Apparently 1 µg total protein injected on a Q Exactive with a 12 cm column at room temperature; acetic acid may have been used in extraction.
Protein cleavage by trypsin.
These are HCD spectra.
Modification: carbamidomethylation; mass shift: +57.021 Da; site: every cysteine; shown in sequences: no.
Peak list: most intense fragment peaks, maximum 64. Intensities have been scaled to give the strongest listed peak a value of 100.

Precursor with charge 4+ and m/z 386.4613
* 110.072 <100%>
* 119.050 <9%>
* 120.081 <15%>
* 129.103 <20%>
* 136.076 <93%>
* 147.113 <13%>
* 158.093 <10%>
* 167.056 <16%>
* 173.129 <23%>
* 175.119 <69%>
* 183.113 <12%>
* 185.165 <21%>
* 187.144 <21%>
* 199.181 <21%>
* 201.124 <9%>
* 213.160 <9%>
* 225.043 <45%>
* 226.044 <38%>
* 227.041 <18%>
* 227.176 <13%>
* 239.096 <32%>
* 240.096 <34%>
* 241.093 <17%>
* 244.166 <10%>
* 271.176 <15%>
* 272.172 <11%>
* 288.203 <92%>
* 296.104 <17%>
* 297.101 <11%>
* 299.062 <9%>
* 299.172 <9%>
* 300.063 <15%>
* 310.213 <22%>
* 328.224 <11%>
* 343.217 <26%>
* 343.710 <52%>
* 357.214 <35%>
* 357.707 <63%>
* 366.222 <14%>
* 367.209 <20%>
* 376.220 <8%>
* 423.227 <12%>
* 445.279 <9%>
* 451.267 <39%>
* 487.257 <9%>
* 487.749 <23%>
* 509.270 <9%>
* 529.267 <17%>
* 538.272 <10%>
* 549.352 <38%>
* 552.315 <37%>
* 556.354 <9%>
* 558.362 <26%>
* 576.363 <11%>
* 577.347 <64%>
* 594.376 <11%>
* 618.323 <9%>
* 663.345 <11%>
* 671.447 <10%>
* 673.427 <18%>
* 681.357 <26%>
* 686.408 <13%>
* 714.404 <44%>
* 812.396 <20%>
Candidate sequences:
  QVRPIHMETYIR	firm
Modified residues: none
Backbone bonds with an ion: 7 of 11
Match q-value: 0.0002
Observed mass: 1541.816 Da
Order taken from the database: Q1-I5
Annotation:
* 110.072 <100%> = immonium H
* 119.050 <9%> = ?
* 120.081 <15%> = ?
* 129.103 <20%> = ?
* 136.076 <93%> = immonium Y
* 147.113 <13%> = ?
* 158.093 <10%> = y1-NH3
* 167.056 <16%> = ?
* 173.129 <23%> = ?
* 175.119 <69%> = y1
* 183.113 <12%> = ?
* 185.165 <21%> = ?
* 187.144 <21%> = ?
* 199.181 <21%> = ?
* 201.124 <9%> = ?
* 213.160 <9%> = ?
* 225.043 <45%> = ?
* 226.044 <38%> = ?
* 227.041 <18%> = ?
* 227.176 <13%> = ?
* 239.096 <32%> = ?
* 240.096 <34%> = ?
* 241.093 <17%> = ?
* 244.166 <10%> = ?
* 271.176 <15%> = y2-NH3
* 272.172 <11%> = ?
* 288.203 <92%> = y2
* 296.104 <17%> = ?
* 297.101 <11%> = ?
* 299.062 <9%> = ?
* 299.172 <9%> = ?
* 300.063 <15%> = ?
* 310.213 <22%> = ?
* 328.224 <11%> = ?
* 343.217 <26%> = ?
* 343.710 <52%> = ?
* 357.214 <35%> = b6-H2O^2+
* 357.707 <63%> = b6-NH3^2+
* 366.222 <14%> = b6^2+
* 367.209 <20%> = b3-NH3
* 376.220 <8%> = ?
* 423.227 <12%> = b7-NH3^2+
* 445.279 <9%> = ?
* 451.267 <39%> = y3
* 487.257 <9%> = b8-H2O^2+
* 487.749 <23%> = b8-NH3^2+
* 509.270 <9%> = ?
* 529.267 <17%> = ?
* 538.272 <10%> = b9-NH3^2+
* 549.352 <38%> = ?
* 552.315 <37%> = y4
* 556.354 <9%> = ?
* 558.362 <26%> = ?
* 576.363 <11%> = b5-H2O
* 577.347 <64%> = b5-NH3
* 594.376 <11%> = b5
* 618.323 <9%> = ?
* 663.345 <11%> = y5-H2O
* 671.447 <10%> = ?
* 673.427 <18%> = ?
* 681.357 <26%> = y5
* 686.408 <13%> = ?
* 714.404 <44%> = b6-NH3
* 812.396 <20%> = y6